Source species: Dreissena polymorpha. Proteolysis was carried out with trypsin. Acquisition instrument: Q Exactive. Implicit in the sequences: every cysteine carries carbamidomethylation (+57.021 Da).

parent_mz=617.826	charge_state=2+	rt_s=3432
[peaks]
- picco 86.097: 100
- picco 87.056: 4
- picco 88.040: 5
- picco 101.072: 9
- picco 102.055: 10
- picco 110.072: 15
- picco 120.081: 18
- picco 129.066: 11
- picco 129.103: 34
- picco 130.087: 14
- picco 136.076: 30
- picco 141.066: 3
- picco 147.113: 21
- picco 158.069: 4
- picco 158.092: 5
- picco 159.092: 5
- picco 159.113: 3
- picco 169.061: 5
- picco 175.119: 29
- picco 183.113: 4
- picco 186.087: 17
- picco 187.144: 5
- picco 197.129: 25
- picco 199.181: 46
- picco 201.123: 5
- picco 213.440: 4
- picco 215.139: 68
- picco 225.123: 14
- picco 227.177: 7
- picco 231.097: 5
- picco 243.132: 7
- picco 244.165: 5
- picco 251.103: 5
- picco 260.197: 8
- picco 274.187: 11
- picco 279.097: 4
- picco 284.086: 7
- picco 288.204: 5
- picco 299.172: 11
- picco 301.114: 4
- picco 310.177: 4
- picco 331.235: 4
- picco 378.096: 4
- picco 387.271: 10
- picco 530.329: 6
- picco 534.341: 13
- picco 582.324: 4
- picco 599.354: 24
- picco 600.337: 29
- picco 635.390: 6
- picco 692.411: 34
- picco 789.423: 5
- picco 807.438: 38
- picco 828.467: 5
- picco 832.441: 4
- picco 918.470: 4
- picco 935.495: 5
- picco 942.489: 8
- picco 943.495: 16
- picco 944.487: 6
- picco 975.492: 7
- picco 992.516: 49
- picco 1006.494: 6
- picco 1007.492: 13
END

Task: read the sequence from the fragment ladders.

The uncharged mass of the precursor at m/z 617.826 (2+) is 1233.637 Da.

y series, C-terminal end first, starting from the mass of water plus a proton (19.018):
y1 175.119: +156.101 = R
y2 274.187: +99.068 = V
y3 387.271: +113.084 = L/I
y4 534.341: +147.070 = F
y5 635.390: +101.049 = T
y6 692.411: +57.021 = G
y7 807.438: +115.027 = D
y8 935.495: +128.057 = Q
y9 992.516: +57.021 = G
Going from the last y ion to the whole peptide (MH+): 242.13 = tentatively E + L/I, or K + N, order unknown

Partial sequence: [gap 242.13]GQDGTFLVR. Each L may be isoleucine.

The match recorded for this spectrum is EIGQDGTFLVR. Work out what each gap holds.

EI accounts for the 242.13 gap (calc. 242.127).
The peptide's calculated mass is 1233.635 Da.

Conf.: secure
Labelled peaks: Imm-L/I (86.097) | Imm-D (88.040) | Imm-Q (101.072) | a1 (102.055) | Imm-F (120.081) | y1-NH3 (158.092) | y1 (175.119) | internal GQ (186.087) | a2 (215.139) | b2-H2O (225.123) | b2 (243.132) | y2 (274.187) | internal IGQ (299.172) | internal GQD (301.114) | y3 (387.271) | y4 (534.341) | y5 (635.390) | y6 (692.411) | y7-H2O (789.423) | y7 (807.438) | y8-NH3 (918.470) | y8 (935.495) | y9-NH3 (975.492) | y9 (992.516)